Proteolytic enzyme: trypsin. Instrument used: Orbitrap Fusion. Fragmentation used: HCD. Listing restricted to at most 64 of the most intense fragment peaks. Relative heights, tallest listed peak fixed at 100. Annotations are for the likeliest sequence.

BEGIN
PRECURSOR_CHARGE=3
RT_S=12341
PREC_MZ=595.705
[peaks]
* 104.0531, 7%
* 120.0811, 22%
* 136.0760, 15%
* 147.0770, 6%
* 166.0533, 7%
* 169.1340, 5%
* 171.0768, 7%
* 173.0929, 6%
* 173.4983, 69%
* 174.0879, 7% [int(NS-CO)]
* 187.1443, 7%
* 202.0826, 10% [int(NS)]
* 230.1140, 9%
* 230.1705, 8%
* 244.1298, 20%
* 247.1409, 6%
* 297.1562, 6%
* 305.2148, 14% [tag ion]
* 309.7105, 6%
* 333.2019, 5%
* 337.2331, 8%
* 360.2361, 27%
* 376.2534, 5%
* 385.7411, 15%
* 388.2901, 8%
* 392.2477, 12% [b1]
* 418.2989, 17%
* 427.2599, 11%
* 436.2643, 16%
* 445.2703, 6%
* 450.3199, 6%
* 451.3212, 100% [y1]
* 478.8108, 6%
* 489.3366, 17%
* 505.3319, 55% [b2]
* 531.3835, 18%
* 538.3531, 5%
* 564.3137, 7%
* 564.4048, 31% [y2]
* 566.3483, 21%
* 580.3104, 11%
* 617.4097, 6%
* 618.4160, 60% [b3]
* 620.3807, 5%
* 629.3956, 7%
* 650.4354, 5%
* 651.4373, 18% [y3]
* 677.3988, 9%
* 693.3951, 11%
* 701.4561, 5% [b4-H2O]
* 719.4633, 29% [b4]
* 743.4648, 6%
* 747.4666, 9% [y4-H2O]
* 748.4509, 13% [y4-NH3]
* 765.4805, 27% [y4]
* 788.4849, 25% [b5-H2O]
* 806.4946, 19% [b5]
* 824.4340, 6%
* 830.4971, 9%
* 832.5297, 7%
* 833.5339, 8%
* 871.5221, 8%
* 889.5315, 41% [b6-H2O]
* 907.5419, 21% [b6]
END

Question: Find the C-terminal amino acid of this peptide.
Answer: Lysine (K).

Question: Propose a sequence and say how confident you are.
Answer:
1. [+304.2071]-SLLTSTINSIK[+304.2071] [0.99]

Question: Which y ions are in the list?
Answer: y1, y2, y3 and y4.

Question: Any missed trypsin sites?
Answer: Count: 0.

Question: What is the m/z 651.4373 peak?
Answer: Identity of m/z 651.4373: y3 - the last 3 residues (SIK), charge 1+.

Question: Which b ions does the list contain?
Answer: b1, b2, b3, b4, b5 and b6.